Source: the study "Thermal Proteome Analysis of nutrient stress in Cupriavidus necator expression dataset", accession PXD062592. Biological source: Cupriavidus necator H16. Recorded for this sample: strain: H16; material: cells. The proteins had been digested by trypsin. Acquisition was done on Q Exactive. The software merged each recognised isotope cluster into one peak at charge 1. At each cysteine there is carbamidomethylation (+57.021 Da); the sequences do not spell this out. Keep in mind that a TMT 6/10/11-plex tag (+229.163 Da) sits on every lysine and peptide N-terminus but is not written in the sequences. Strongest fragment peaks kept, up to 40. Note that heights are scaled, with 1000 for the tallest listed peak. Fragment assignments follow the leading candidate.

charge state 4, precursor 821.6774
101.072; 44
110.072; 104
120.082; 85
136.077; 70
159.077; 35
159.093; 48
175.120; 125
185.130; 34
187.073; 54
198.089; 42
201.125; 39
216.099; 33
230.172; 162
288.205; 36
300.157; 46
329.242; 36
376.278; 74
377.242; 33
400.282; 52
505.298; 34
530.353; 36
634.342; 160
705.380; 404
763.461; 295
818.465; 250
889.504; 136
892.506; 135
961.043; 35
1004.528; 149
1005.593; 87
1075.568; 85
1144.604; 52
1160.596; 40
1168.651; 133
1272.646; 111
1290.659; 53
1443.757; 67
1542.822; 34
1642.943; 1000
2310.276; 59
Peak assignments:
  175.120 y1 +R
  288.205 y2 +L
  763.461 y6
  892.506 y7 +E
  1005.593 y8 +I
  1168.651 y9 +Y
  377.242 b1 +F
  505.298 b2 +Q
  634.342 b3 +E
  705.380 b4 +A
  818.465 b5 +L
  889.504 b6 +A
  1004.528 b7 +D
  1075.568 b8 +A
  1290.659 b10 +QS
  1272.646 b10-H2O
  159.077 int. AD-CO
  185.130 int. AL
  187.073 int. AD
  198.089 int. QS-H2O
  201.125 int. SL
  216.099 int. QS
  300.157 int. LAD
  101.072 immonium Q
  110.072 immonium H
  120.082 immonium F
  136.077 immonium Y
  230.172 cleaved tag
Proposed sequence: FQEALADAQSLALGNDNQYIEPQHLLR
Match confidence: confident
Precursor mass error: -0.9 ppm; Explained intensity: 66%; Backbone bonds with an ion: 15 of 26; Protein's organism: Cupriavidus necator; Neutral mass: 3282.680 Da; Residues the ladder does not order: Q9-S10, L11-Q18, P22-L25